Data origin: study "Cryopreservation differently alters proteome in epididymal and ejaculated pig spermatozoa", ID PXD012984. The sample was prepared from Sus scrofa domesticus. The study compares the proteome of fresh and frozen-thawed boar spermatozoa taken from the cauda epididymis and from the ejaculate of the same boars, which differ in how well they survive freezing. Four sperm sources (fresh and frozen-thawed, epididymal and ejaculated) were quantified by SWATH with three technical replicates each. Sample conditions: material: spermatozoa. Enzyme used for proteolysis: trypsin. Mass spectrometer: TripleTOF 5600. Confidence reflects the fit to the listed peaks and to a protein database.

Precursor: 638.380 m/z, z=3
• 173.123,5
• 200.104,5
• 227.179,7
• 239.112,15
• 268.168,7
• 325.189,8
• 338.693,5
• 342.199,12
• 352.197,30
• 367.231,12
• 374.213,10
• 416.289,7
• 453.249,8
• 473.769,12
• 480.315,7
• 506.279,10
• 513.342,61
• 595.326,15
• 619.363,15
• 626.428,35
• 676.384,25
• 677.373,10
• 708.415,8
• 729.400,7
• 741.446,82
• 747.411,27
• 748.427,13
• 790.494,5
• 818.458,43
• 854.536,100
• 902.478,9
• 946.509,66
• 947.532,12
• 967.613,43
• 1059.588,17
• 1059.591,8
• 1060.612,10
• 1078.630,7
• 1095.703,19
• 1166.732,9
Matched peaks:
mz,ion
854.536,y8
741.446,y7
946.509,b10
513.342,y5
818.458,b9
967.613,y9
626.428,y6
352.197,b3
747.411,b8
676.384,b7
619.363,b6
239.112,b2
374.213,b8²⁺
506.279,b5
1166.732,y11
1059.591,b11
325.189,internal PGIG
268.168,internal LPG
416.289,y4
729.400,b8-H2O
1078.630,y10-NH3
200.104,internal AQ
338.693,b7²⁺
Plausible peptides:
1. THLPGIGAAQLLDLPLGVK, 0.99
Modified residues: none | Elemental formula: C88H149N23O24 | Calculated mass: 1912.1146 Da | Intensity explained: 78% | Bond coverage: 13 of 18 | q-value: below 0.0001 | Measured neutral mass: 1912.118 Da | Residues whose order the peaks leave open: T1-H2, P4-G5, L16-K19